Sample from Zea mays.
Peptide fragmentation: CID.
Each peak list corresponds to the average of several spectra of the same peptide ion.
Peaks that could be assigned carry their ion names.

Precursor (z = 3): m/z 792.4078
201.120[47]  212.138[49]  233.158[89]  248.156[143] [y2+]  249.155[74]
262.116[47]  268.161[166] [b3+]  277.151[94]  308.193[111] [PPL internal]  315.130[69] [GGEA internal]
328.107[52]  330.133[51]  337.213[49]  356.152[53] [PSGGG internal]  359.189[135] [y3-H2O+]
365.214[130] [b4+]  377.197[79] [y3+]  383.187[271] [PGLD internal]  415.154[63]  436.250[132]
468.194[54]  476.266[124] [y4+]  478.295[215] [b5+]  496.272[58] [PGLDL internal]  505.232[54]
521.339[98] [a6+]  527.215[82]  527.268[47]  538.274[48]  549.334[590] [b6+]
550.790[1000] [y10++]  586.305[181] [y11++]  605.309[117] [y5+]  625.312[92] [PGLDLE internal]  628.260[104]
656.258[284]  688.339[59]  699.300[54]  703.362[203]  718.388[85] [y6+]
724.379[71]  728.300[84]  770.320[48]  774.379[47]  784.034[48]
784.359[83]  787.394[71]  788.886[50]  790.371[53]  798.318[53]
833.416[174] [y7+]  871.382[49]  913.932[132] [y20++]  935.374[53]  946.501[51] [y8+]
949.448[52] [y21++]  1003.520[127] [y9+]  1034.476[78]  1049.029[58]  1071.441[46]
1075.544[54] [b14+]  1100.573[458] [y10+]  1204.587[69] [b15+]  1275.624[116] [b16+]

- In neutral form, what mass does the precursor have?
  2374.202 Da, from (m/z − 1.00728) × 3.

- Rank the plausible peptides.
  LGPPLAPSGGGGGGEAPGLDLEVETK
Match probability: 99%

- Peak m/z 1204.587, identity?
  mz=1204.587; ion=b15+; description=the first 15 residues (LGPPLAPSGGGGGGE), charge 1+

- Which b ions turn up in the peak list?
  b3, b4, b5, b6, b14, b15 and b16.

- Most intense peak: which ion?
  The ion y10++ accounts for m/z 550.790: the last 10 residues (PGLDLEVETK), charge 2+.